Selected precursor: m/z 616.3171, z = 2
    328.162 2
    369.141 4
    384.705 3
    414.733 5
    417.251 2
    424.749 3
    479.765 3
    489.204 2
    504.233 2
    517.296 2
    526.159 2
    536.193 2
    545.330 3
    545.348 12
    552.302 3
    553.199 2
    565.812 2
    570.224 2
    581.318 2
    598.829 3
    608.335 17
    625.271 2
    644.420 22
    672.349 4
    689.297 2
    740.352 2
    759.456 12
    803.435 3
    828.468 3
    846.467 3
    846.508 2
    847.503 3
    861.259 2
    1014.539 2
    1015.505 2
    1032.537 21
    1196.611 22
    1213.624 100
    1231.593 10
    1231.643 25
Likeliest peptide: QAGESDVKIER (prob. 99%)
Mods: none
Molecular formula: C50H86N16O20
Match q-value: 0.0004
Residues the ladder does not order: G3-E4, I9-R11
Fragment assignments:
    328.162 2 [?]
    369.141 4 [b4-NH3]
    384.705 3 [?]
    414.733 5 [y7-H2O++]
    417.251 2 [y3]
    424.749 3 [?]
    479.765 3 [?]
    489.204 2 [?]
    504.233 2 [?]
    517.296 2 [?]
    526.159 2 [?]
    536.193 2 [?]
    545.330 3 [?]
    545.348 12 [y4]
    552.302 3 [y10++]
    553.199 2 [?]
    565.812 2 [?]
    570.224 2 [b6-H2O]
    581.318 2 [?]
    598.829 3 [?]
    608.335 17 [?]
    625.271 2 [?]
    644.420 22 [y5]
    672.349 4 [?]
    689.297 2 [?]
    740.352 2 [?]
    759.456 12 [y6]
    803.435 3 [?]
    828.468 3 [y7-H2O]
    846.467 3 [y7]
    846.508 2 [?]
    847.503 3 [?]
    861.259 2 [?]
    1014.539 2 [y9-H2O]
    1015.505 2 [y9-NH3]
    1032.537 21 [y9]
    1196.611 22 [?]
    1213.624 100 [?]
    1231.593 10 [?]
    1231.643 25 [prec]

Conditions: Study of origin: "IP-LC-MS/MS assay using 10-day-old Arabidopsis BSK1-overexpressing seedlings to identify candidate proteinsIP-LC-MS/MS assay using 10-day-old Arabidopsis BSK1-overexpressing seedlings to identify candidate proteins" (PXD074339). Organism of origin: Arabidopsis thaliana. The sample: material: seedlings; time: 10 days; extract: anti-GFP immunoprecipitation. Enzyme: trypsin. The instrument in this experiment was timsTOF Pro; ions were fragmented by CID.